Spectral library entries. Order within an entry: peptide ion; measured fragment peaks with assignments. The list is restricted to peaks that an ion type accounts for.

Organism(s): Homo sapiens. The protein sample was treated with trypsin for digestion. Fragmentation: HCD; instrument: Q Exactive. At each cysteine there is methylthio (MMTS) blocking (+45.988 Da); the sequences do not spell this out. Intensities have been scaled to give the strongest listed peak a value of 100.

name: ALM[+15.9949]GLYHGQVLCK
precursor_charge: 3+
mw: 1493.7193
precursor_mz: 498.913
mzs: [110.071, 129.102, 130.086, 136.075, 147.112, 157.133, 185.128, 205.064, 285.156, 296.108, 318.148, 409.193, 415.703, 582.290, 623.802, 655.802, 693.338, 830.405, 993.460]
intensities: [51.6, 48.4, 35.9, 41.3, 47.5, 100.0, 27.0, 5.9, 8.0, 36.8, 23.5, 13.0, 7.6, 13.2, 14.3, 14.7, 41.6, 25.7, 21.3]
assignment: ["imm H", "y1-18", "y1-17", "imm Y", "y1", "a2", "b2", "internal-M[+15.9949]G", "internal-GQV", "y2", "internal-LM[+15.9949]G", "y3", "y7^2", "y10^2", "y11-64^2", "y11^2", "y6", "y7", "y8"]
Probability correct: 99%

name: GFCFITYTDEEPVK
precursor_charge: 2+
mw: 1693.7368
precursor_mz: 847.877
mzs: [120.081, 129.102, 136.075, 147.112, 169.133, 177.102, 197.127, 205.096, 215.139, 227.102, 269.076, 297.071, 343.233, 354.092, 454.266, 472.275, 583.303, 601.316, 716.348, 817.397, 980.453, 1063.487, 1081.502, 1194.592]
intensities: [44.6, 15.7, 8.2, 24.4, 13.1, 33.7, 14.5, 54.1, 6.5, 14.5, 20.1, 17.1, 61.3, 57.0, 6.2, 15.2, 5.7, 14.2, 7.9, 37.3, 35.8, 6.3, 100.0, 38.3]
assignment: ["imm F", "y1-18", "imm Y", "y1", "internal-PV-28", "a2", "internal-PV", "b2", "internal-IT", "internal-EP", "internal-FC-28", "internal-FC", "y3", "b3", "y4-18", "y4", "y5-18", "y5", "y6", "y7", "y8", "y9-18", "y9", "y10"]
Probability correct: 99%

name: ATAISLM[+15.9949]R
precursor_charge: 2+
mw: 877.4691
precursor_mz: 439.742
mzs: [74.061, 86.097, 145.097, 155.081, 157.133, 173.092, 175.119, 185.128, 201.123, 226.118, 244.128, 435.238, 458.272, 522.269, 571.356, 635.354, 642.393, 706.390]
intensities: [27.2, 100.0, 69.6, 66.6, 34.4, 52.5, 22.5, 9.8, 11.5, 69.2, 9.7, 11.4, 46.8, 70.3, 26.9, 28.5, 44.3, 28.9]
assignment: ["imm T", "imm L/I", "a2", "b2-18", "internal-AI-28", "b2", "y1", "internal-AI", "internal-IS", "b3-18", "b3", "y3", "y4-64", "y4", "y5-64", "y5", "y6-64", "y6"]
Probability correct: 99%

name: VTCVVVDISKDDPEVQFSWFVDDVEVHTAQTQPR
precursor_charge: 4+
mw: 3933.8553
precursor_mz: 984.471
mzs: [272.171, 274.118, 332.109, 350.120, 421.191, 449.188, 460.739, 469.744, 501.279, 520.260, 548.259, 629.336, 700.373, 797.898, 798.396, 801.420, 871.427, 872.425, 938.480, 999.466, 1037.548, 1166.587, 1265.656, 1320.626, 1380.690, 1495.719, 1546.704, 1594.784, 1741.854]
intensities: [17.9, 14.5, 46.2, 37.7, 39.7, 47.9, 12.1, 12.6, 12.2, 10.9, 27.8, 19.5, 43.1, 10.7, 12.9, 72.8, 21.4, 23.2, 100.0, 16.8, 51.7, 44.8, 23.5, 23.6, 25.8, 44.3, 12.7, 29.7, 19.8]
assignment: ["y2", "internal-SW", "b3-18", "b3", "a4", "b4", "y8-18^2", "y8^2", "y4", "a5", "b5", "y5", "y6", "y14^2", "y14^2+i", "y7", "y15^2", "y22^3", "y8", "y17-17^2", "y9", "y10", "y11", "b12", "y12", "y13", "b14", "y14", "y15"]
Probability correct: 99%